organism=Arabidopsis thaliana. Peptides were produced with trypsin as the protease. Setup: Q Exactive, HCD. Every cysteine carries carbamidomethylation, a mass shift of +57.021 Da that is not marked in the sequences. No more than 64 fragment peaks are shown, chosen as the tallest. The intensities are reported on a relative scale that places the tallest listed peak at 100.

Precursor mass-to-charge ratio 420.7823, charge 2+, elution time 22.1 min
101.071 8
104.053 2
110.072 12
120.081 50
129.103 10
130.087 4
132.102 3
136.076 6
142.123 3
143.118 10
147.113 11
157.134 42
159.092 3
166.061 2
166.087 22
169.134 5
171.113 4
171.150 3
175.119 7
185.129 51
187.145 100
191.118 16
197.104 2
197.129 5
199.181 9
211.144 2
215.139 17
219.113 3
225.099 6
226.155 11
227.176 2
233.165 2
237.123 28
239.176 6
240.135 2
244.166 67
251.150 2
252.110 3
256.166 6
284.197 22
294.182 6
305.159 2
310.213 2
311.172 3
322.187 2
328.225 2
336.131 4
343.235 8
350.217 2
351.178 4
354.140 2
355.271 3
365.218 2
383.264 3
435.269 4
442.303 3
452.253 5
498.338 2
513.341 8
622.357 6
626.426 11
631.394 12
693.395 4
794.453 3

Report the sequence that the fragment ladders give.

Precursor record: m/z 420.7823 | charge 2+ | neutral mass 839.550 Da.

We read the y series from the C-terminus, starting from water plus a proton (19.018):
y1 147.113: +128.095 = K
y2 244.166: +97.053 = P
y3 343.235: +99.069 = V
y4 442.303: +99.068 = V
y5 513.341: +71.038 = A
y6 626.426: +113.085 = L/I
Mass difference, last y ion to MH+: 214.13 = possibly L/I + T (order not shown)

Reading from the N-terminal end, the b series starts at a proton (1.007):
b2 215.139: +214.132 = possibly L/I + T (order not shown)
b3 328.225: +113.086 = L/I

That gives [214.132]LAVVPK; these steps do not settle the rest. Each L may be isoleucine.

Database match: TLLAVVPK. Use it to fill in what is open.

TL weighs 214.132, for the gap of 214.132.
Its calculated mass is 839.548 Da, and the precursor gives 839.550.

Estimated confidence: 0.99
Peak assignments: y1 +K 147.113, y2 +P 244.166, y3 +V 343.235, y4 +V 442.303, y5 +A 513.341, y6 +L 626.426, b2 +TL 215.139, b3 +L 328.225, y1-H2O 129.103, y1-NH3 130.087, y2-H2O 226.155, b2-H2O 197.129, b3-H2O 310.213, a2 187.145, internal LAV 284.197, internal LAVV 383.264